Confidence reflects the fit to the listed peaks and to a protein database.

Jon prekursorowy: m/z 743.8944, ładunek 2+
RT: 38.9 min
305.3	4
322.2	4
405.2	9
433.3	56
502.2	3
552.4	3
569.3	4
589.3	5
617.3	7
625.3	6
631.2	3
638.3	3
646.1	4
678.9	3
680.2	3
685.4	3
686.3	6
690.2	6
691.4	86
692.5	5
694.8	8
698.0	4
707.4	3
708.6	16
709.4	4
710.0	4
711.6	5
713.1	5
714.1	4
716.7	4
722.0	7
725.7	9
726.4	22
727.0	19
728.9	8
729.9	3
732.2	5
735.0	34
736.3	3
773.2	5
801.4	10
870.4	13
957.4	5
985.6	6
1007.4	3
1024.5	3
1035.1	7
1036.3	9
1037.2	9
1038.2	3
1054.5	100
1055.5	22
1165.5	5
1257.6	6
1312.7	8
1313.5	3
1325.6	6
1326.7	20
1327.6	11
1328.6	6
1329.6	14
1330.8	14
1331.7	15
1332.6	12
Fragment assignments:
405.2 y3 +TER
502.2 y4 +P
870.4 y8
957.4 y9 +S
1054.5 y10 +P
433.3 b1 +[TMTpro]-Q
617.3 b3 +PS
801.4 b5 +PS
985.6 b7 +PS
1312.7 b10 +PTE
735.0 precursor-H2O++
1055.5 y10 iso1
1313.5 b10 iso1
Leading candidate: [TMTpro]-QPSPSPSPTER
Confidence in the match: confident, 99%
Theoretical neutral mass: 1485.7748 Da | Share of listed intensity explained: 39% | Bond coverage: 7 of 10 | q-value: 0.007 | Precursor neutral mass: 1485.774 Da

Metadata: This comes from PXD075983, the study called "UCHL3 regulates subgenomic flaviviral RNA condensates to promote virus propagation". Taxon: Homo sapiens. The study asks which host proteins associate with Zika virus subgenomic flaviviral RNA (sfRNA) during infection. HEK293 cells expressing a BoxB-tagged sfRNA or a control RNA motif together with the BASU biotin ligase were infected with Zika virus or mock-infected, and biotinylated proteins were captured on streptavidin and quantified by isobaric-labelled LC-MS/MS. Digestion protease: trypsin. Measured on Q Exactive HF (CID). Low-resolution MS/MS; allow 0.5 m/z on fragment masses.